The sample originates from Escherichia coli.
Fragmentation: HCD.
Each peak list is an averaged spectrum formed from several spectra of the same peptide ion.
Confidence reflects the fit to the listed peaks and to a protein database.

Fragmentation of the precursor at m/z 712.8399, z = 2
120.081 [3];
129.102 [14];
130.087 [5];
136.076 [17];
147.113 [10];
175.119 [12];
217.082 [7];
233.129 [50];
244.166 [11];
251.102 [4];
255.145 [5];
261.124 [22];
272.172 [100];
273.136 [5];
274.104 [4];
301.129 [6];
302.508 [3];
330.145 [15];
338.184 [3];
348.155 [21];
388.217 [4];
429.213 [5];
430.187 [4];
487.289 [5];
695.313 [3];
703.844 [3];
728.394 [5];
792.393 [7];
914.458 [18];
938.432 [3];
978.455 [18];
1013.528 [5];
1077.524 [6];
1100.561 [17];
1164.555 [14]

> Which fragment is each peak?
147.113 (y1 +K), 244.166 (y2 +P), 388.217 (y4 +GS), 487.289 (y5 +V), 792.393 (y8 +TGM[Oxidation]), 978.455 (y10 +GE), 1077.524 (y11 +V), 1164.555 (y12 +S), 261.124 (b2 +PY), 348.155 (b3 +S), 129.102 (y1-H2O), 130.087 (y1-NH3), 728.394 (y8-CH4SO), 914.458 (y10-CH4SO), 1013.528 (y11-CH4SO), 1100.561 (y12-CH4SO), 330.145 (b3-H2O), 429.213 (b4-H2O), 233.129 (a2), 251.102 (int. YS), 136.076 (imm. Y)

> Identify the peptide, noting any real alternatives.
PYSVGETGM[Oxidation]VGSPK (prob. 99%)

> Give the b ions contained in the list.
b2 and b3.

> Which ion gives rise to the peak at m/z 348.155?
m/z 348.155 = b3; the first 3 residues (PYS), charge 1+.

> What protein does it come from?
Polyribonucleotide nucleotidyltransferase (pnp, P05055), residues 384 to 397.

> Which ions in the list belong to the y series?
y1, y2, y4, y5, y8, y10, y11 and y12.